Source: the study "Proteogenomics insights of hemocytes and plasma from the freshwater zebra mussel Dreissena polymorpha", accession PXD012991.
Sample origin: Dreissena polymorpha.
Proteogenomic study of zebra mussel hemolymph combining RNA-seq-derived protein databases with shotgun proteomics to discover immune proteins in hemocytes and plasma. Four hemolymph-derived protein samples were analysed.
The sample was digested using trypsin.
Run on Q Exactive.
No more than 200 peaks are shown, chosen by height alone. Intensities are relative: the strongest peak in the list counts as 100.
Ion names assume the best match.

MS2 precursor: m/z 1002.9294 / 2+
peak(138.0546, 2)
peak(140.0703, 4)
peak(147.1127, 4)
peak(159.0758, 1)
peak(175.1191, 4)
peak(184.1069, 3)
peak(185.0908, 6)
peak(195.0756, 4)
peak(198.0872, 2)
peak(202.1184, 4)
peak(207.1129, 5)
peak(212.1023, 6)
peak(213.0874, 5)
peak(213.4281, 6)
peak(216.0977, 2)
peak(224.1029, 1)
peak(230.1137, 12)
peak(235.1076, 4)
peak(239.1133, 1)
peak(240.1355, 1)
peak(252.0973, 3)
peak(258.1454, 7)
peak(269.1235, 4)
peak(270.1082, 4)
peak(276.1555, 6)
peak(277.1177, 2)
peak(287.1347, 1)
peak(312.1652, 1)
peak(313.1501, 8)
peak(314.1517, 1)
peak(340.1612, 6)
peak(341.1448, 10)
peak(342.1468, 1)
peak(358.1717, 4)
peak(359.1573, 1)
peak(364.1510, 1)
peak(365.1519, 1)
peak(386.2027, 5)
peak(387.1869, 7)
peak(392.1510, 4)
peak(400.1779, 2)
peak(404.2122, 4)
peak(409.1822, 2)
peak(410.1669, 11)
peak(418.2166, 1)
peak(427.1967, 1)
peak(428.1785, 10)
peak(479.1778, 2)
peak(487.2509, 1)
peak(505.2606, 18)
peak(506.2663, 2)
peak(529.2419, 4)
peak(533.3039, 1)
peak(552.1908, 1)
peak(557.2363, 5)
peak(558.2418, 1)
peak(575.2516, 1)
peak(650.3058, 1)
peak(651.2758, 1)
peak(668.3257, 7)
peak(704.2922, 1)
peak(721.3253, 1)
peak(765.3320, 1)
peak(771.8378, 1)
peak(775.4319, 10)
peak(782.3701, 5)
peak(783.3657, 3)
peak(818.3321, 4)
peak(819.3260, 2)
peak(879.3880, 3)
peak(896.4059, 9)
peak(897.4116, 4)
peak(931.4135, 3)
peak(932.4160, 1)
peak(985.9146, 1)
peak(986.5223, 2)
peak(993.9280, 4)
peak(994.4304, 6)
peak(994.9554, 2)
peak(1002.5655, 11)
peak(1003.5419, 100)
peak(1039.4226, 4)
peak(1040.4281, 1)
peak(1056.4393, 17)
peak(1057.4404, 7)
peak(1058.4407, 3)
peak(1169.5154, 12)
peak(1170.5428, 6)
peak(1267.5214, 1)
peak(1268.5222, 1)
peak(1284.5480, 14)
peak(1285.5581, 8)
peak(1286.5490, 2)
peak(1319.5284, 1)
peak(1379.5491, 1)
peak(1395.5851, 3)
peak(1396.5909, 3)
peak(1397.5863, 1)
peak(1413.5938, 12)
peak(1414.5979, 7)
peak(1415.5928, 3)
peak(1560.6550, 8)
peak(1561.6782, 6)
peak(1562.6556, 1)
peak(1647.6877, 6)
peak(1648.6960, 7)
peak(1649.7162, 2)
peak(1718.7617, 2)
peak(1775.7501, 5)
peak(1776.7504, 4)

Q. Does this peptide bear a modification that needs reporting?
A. Yes, report carbamidomethylation on C10.

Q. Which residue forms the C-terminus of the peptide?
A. That is lysine (K).

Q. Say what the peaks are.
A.
- y1 +K, 147.1127
- y2 +E, 276.1555
- y3 +Q, 404.2122
- y4 +T, 505.2606
- y5 +Y, 668.3257
- y6 +N, 782.3701
- y7 +N, 896.4059
- y8 +C[Carbamidomethyl], 1056.4393
- y9 +L, 1169.5154
- y10 +D, 1284.5480
- y11 +E, 1413.5938
- y12 +F, 1560.6550
- y13 +S, 1647.6877
- y15 +GA, 1775.7501
- b2 +QT, 230.1137
- b3 +G, 287.1347
- b4 +A, 358.1717
- b7 +SFE, 721.3253
- y2-H2O, 258.1454
- y3-H2O, 386.2027
- y3-NH3, 387.1869
- y4-H2O, 487.2509
- y5-H2O, 650.3058
- y6-NH3, 765.3320
- y7-NH3, 879.3880
- y8-NH3, 1039.4226
- y10-NH3, 1267.5214
- y11-H2O, 1395.5851
- y12-H2O(2+), 771.8378
- b2-H2O, 212.1023
- b2-NH3, 213.0874
- b3-H2O, 269.1235
- b3-NH3, 270.1082
- b4-H2O, 340.1612
- b4-NH3, 341.1448
- b5-H2O, 427.1967
- b5-NH3, 428.1785
- b6-NH3, 575.2516
- b7-NH3, 704.2922
- b8-H2O, 818.3321
- b9-H2O, 931.4135
- b12-H2O, 1319.5284
- a2, 202.1184
- prec-H2O(2+), 993.9280
- prec-NH3(2+), 994.4304
- internal TG, 159.0758
- internal GAS-H2O, 198.0872
- internal SF-CO, 207.1129
- internal GAS, 216.0977
- internal SF, 235.1076
- internal FE, 277.1177
- internal TQE, 359.1573
- internal SFE, 364.1510
- internal SFED, 479.1778
- b4-NH3 isotope, 342.1468
- y4 isotope, 506.2663
- y7 isotope, 897.4116
- b9-H2O isotope, 932.4160
- y8-NH3 isotope, 1040.4281
- y8 isotope, 1057.4404
- y8 2nd isotope, 1058.4407
- y10-NH3 isotope, 1268.5222
- y10 isotope, 1285.5581
- y11-H2O isotope, 1396.5909
- y11-H2O 2nd isotope, 1397.5863
- y11 isotope, 1414.5979
- y11 2nd isotope, 1415.5928
- y13 isotope, 1648.6960
- y15 isotope, 1776.7504

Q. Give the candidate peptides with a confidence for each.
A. QTGASFEDLC[Carbamidomethyl]NNYTQEK
Confidence: very high
Next best: none

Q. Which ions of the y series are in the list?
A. y1, y2, y3, y4, y5, y6, y7, y8, y9, y10, y11, y12, y13 and y15.

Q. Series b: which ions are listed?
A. b2, b3, b4 and b7.

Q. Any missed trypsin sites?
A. No missed cleavages.